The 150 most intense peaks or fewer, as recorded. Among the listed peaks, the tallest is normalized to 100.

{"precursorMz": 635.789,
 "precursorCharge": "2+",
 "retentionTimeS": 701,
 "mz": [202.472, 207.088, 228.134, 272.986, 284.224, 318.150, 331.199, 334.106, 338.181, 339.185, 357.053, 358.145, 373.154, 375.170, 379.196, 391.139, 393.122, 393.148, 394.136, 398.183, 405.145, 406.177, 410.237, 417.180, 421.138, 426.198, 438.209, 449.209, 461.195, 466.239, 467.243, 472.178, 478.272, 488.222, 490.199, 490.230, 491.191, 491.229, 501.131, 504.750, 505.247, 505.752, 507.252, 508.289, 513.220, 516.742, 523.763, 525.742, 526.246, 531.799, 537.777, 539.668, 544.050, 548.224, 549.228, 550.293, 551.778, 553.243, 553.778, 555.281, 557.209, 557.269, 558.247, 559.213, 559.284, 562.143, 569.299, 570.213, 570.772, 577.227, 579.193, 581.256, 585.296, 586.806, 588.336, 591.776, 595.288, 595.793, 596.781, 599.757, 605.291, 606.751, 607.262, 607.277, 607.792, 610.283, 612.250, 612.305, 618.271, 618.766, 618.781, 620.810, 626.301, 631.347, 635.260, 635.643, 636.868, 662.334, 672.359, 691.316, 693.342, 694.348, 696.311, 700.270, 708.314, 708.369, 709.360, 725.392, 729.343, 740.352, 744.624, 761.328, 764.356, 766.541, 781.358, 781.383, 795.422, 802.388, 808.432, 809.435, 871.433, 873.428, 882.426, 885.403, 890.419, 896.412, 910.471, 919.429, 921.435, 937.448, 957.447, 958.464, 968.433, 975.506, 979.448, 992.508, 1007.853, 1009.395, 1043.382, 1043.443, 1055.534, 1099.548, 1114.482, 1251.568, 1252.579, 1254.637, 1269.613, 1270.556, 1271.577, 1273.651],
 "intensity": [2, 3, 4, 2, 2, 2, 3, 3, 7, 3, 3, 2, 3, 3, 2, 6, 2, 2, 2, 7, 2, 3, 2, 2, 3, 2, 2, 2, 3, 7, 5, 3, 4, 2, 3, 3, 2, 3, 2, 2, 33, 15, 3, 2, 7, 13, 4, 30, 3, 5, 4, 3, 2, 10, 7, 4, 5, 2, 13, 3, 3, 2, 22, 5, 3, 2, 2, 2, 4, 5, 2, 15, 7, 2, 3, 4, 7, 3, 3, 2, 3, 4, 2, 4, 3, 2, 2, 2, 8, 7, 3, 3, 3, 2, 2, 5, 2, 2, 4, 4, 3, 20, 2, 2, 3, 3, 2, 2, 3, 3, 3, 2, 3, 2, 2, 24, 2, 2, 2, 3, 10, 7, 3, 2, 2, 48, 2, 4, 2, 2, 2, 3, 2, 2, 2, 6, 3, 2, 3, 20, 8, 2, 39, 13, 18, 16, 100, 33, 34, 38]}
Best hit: GVAM(ox)DSLDQYR - 99%
Modified residues: oxidation on M4
Explained intensity: 22%
Bond coverage: 8 of 10
Species: Akkermansia muciniphila
Measured neutral mass: 1269.563 Da
Fragment annotation:
228.134,b3
318.150,int(VAM(ox))
334.106,int(AM(ox)D)
338.181,y2
339.185,y2 13C
375.170,b4
421.138,int(AM(ox)DS)
426.198,b5-CH4SO
449.209,y3-NH3
466.239,y3
490.199,b5
513.220,y8-H2O++
559.213,b6-H2O
577.227,b6
607.277,y10++
694.348,y5
764.356,y6-NH3
781.383,y6
896.412,y7
979.448,y8-CH4SO
1043.443,y8
1114.482,y9

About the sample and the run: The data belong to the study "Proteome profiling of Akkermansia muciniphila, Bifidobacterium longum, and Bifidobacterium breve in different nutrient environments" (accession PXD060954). The sample originates from Akkermansia muciniphila ATCC BAA-835. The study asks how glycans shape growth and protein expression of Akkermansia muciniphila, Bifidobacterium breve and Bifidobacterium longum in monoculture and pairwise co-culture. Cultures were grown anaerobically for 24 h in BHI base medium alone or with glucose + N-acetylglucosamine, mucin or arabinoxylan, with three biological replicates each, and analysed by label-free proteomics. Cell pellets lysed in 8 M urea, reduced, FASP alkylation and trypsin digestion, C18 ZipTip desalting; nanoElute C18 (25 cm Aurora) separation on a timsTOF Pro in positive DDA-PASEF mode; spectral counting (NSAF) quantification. Digestion protease: trypsin. Data were collected on timsTOF Pro.